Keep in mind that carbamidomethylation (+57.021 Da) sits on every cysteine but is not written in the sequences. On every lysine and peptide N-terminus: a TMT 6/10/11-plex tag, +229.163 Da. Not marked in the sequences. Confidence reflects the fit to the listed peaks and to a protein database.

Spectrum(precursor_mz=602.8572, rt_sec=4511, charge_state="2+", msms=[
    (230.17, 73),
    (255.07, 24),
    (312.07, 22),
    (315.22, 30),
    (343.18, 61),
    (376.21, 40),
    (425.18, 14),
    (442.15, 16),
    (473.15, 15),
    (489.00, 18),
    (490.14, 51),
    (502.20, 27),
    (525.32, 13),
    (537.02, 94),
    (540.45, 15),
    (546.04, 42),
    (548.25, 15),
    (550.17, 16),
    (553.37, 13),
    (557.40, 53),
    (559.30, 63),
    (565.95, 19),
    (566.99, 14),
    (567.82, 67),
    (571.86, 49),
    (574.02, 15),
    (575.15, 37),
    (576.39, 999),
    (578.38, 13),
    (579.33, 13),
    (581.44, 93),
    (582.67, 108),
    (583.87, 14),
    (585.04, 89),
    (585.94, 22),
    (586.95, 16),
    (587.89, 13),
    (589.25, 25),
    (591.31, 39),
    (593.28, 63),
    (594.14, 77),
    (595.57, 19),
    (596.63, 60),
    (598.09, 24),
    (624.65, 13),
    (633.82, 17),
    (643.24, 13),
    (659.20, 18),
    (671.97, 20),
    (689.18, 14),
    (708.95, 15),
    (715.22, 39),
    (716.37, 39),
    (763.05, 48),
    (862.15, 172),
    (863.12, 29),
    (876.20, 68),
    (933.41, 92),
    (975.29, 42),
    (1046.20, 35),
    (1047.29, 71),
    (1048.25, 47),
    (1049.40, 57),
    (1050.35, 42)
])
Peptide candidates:
- IFLCLGPR 95%
Formula: C53[13C]4H94N13[15N]O12S
Calculated monoisotopic mass: 1203.7001 Da
Species: Mus musculus
Observed mass: 1203.700 Da
Stretches of unproven order: L3-C4, P7-R8
What each peak is: 255.07 -> y2-NH3 | 312.07 -> y3-NH3 | 315.22 -> a1 | 343.18 -> b1 | 490.14 -> b2 | 575.15 -> a3 | 585.04 -> b3-H2O or y5-NH3 | 715.22 -> y6 | 763.05 -> b4 | 862.15 -> y7 | 863.12 -> y7 iso1 | 876.20 -> b5 | 933.41 -> b6

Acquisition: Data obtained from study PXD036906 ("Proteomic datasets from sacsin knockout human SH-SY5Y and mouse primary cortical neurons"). In terms of species, the sample is from Mus musculus. Cleaved with trypsin. These are CID spectra. The fragment scans are low resolution (about ±0.5 m/z).